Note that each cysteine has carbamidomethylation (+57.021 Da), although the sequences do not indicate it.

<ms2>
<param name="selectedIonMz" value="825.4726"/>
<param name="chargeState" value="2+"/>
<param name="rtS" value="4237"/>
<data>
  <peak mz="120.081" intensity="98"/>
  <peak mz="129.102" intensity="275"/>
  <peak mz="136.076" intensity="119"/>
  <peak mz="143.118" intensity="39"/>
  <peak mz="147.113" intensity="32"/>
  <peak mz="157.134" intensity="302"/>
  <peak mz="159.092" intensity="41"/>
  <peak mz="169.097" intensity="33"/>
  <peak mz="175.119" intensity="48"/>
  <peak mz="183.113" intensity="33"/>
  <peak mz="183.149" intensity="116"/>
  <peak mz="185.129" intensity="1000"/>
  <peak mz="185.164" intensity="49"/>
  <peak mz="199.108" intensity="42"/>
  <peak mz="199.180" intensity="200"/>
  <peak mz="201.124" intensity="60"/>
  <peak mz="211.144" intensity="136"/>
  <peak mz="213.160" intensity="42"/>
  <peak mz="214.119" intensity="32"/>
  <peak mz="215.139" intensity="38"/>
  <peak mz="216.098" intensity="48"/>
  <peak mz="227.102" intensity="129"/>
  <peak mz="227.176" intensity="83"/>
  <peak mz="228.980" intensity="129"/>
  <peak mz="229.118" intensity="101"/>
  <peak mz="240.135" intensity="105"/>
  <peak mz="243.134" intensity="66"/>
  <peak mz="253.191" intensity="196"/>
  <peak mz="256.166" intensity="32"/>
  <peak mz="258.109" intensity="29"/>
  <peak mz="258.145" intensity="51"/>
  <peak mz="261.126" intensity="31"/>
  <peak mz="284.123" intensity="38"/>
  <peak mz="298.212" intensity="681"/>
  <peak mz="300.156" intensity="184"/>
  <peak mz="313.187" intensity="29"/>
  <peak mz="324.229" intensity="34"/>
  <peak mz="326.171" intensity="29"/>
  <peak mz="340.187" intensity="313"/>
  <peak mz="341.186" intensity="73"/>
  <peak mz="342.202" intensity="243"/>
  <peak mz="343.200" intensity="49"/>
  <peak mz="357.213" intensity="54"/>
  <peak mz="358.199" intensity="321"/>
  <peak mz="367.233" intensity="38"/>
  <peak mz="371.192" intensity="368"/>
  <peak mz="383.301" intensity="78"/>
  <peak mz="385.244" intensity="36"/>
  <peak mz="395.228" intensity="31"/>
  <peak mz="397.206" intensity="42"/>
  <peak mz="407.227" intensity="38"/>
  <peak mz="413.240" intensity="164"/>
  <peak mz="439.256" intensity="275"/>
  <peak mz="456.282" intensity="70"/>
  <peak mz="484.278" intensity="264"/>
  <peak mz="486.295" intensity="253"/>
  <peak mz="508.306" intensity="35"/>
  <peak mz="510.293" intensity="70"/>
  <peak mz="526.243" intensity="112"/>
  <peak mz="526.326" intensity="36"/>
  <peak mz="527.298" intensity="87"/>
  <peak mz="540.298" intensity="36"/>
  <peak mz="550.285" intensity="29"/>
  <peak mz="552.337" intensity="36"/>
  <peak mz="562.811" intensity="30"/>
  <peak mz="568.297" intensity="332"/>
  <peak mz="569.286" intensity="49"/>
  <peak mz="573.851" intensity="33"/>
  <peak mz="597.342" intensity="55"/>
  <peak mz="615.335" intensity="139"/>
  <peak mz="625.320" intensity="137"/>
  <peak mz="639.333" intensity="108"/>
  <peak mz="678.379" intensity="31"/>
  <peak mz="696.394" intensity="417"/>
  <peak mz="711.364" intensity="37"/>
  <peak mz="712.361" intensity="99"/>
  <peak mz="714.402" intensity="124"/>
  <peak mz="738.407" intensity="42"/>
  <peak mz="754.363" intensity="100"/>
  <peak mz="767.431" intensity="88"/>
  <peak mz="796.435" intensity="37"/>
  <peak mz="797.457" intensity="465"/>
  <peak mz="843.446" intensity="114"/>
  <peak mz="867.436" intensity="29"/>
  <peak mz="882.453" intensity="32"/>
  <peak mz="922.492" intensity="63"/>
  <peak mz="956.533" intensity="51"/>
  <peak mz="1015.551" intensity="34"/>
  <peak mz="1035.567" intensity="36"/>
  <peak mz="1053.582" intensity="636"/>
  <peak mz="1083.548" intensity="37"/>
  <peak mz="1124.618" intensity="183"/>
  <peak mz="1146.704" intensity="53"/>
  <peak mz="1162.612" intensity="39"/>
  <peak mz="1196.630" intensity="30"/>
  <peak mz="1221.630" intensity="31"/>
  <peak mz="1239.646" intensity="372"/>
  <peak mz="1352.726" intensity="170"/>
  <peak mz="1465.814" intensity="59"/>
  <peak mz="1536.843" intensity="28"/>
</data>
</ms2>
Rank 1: IALIDAPLEVEKPEL 0.99
Chemical formula: C76H128N16O24
Calculated monoisotopic mass: 1648.9287 Da
Precursor error: +1.2 ppm
Bond coverage: 12 of 14
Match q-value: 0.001
Precursor neutral mass: 1648.931 Da
Specificity: one end was not made by the enzyme
Peaks accounted for:
157.134	a2
169.097	AP internal
183.149	PL-CO internal
185.129	b2
199.108	PE-CO internal
199.180	LI-CO internal
201.124	ID-CO internal
211.144	PL internal
227.102	PE internal
227.176	LI internal
229.118	ID internal
240.135	EK-H2O internal
243.134	y2-H2O
258.145	EK internal
284.123	DAP internal
298.212	b3
300.156	IDA internal
340.187	y3-H2O
342.202	LID internal
357.213	VEK internal
358.199	y3
397.206	IDAP internal
413.240	ALID internal
439.256	PLEV internal
486.295	y4
526.326	b5
527.298	y9++
562.811	y10++
568.297	PLEVE internal
615.335	y5
696.394	y6-H2O
714.402	y6
843.446	y7
956.533	y8
1035.567	y9-H2O
1053.582	y9
1124.618	y10
1221.630	y11-H2O
1239.646	y11
1352.726	y12
1465.814	y13
1536.843	y14

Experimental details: Sample details: organism: Metallosphaera javensis; material: whole cells; treatment: none (host monoculture). Protein cleavage by trypsin. The measurements used Orbitrap Exploris 480 as the mass spectrometer and HCD for fragmentation.